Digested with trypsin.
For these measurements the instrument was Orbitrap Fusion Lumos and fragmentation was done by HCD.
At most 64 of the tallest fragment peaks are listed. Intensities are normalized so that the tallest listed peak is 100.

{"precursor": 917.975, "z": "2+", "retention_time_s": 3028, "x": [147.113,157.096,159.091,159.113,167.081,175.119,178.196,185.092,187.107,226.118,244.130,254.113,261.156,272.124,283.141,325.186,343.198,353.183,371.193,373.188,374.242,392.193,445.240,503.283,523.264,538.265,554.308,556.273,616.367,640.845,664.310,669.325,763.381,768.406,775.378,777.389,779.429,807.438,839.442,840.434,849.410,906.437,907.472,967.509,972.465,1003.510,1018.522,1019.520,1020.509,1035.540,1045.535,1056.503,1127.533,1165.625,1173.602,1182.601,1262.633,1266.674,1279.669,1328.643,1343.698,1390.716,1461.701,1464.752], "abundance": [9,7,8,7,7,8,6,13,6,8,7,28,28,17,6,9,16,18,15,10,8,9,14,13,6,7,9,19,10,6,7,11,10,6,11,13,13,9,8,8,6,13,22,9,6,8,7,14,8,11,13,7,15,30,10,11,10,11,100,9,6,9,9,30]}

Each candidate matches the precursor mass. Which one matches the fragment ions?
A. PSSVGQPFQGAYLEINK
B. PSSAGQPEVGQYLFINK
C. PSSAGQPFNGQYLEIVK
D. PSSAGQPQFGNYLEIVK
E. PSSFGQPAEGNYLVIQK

PSSVGQPFQGAYLEINK (A). b and y ions matched to peaks: 15 for A, 6 for B, 3 for C, 3 for D and 3 for E.

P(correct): 0.99
Fragment matches: 147.113 -> y1+, 157.096 -> a2+, 159.113 -> internal SV-CO, 167.081 -> b2-H2O+, 185.092 -> b2+, 187.107 -> internal SV, 226.118 -> internal QP, 244.130 -> a3+, 254.113 -> b3-H2O+, 261.156 -> y2+, 272.124 -> b3+, 283.141 -> internal GQP, 343.198 -> a4+, 353.183 -> b4-H2O+, 371.193 -> b4+, 373.188 -> internal QPF, 374.242 -> y3+, 445.240 -> y8-H2O++, 503.283 -> y4+, 538.265 -> b6-H2O+, 556.273 -> b6+, 616.367 -> y5+, 664.310 -> internal PFQGAY, 779.429 -> y6+, 1018.522 -> y9-NH3+, 1035.540 -> y9+, 1056.503 -> b11+, 1262.633 -> y11-NH3+, 1279.669 -> y11+, 1461.701 -> b14+, 1464.752 -> y13+